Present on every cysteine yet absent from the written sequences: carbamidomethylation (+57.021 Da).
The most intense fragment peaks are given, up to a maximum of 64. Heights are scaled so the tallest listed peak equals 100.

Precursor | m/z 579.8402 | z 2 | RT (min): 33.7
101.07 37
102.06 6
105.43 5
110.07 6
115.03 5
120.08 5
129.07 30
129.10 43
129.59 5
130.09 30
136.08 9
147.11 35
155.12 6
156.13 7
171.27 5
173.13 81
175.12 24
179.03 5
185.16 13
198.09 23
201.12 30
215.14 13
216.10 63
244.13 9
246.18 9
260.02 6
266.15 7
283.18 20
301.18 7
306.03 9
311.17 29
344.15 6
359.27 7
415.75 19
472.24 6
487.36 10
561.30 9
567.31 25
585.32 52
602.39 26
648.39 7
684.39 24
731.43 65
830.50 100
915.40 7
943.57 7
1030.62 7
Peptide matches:
1) GASIVEDKLVK (confidence 99%)
Mods: none; Chemical formula: C51H91N13O17; Calculated monoisotopic mass: 1157.6656 Da; Explained intensity: 69%; Bonds covered: 9 of 10; Source protein: Glutamate dehydrogenase 2, mitochondrial (GLUD2, P49448); Location: 77-87; Organism: Homo sapiens; Measured neutral mass: 1157.666 Da; Stretches of unproven order: G1-A2
Assigned peaks: {"101.07": "a2", "102.06": "imm E", "129.07": "b2", "129.10": "y1-H2O", "130.09": "y1-NH3", "147.11": "y1", "173.13": "int(SI-CO)", "198.09": "b3-H2O", "201.12": "int(SI)", "216.10": "b3", "244.13": "int(DK)", "246.18": "y2", "311.17": "b4-H2O", "344.15": "int(VED)", "359.27": "y3", "415.75": "y7^2", "487.36": "y4", "602.39": "y5", "731.43": "y6", "830.50": "y7", "1030.62": "y9"}

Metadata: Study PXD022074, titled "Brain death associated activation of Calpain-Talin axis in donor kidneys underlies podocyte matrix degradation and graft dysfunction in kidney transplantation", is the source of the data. Organism: Homo sapiens. Experimental condition: run type: fraction series; material: kidney cortex biopsy, pooled; fraction: gel slice 12. Proteins were proteolysed with trypsin. Instrument used: Q Exactive HF.